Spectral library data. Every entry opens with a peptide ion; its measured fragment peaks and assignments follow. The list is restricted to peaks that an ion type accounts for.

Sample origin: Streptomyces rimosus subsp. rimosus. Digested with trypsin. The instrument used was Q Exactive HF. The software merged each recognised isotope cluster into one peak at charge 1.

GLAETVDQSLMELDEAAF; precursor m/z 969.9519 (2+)
143.118 : 28 (a(2))
166.087 : 100 (y(1))
171.113 : 60 (b(2))
237.124 : 68 (y(2))
242.151 : 58 (b(3))
284.125 : 21 (int AET-H2O)
302.136 : 15 (int AET)
308.159 : 25 (y(3))
316.115 : 69 (int DEA)
340.149 : 40 (int ELD-H2O)
343.198 : 19 (a(4))
358.160 : 68 (int ELD)
371.192 : 41 (b(4))
374.176 : 17 (int LME)
387.150 : 18 (int DEAA)
429.198 : 20 (int LDEA)
454.229 : 22 (b(5)-H2O)
461.205 : 21 (int SLME)
472.241 : 34 (b(5))
489.204 : 26 (int MELD)
553.300 : 75 (b(6)-H2O)
571.315 : 43 (b(6))
668.328 : 17 (b(7)-H2O)
686.336 : 20 (b(7))
796.390 : 21 (b(8)-H2O)
814.395 : 19 (b(8))
883.418 : 21 (b(9)-H2O)
901.428 : 31 (b(9))
996.499 : 47 (b(10)-H2O)
1014.508 : 28 (b(10))
1127.532 : 17 (b(11)-H2O)
1145.556 : 42 (b(11))
1256.575 : 37 (b(12)-H2O)
1274.597 : 34 (b(12))
Confidence in the match: high, 99%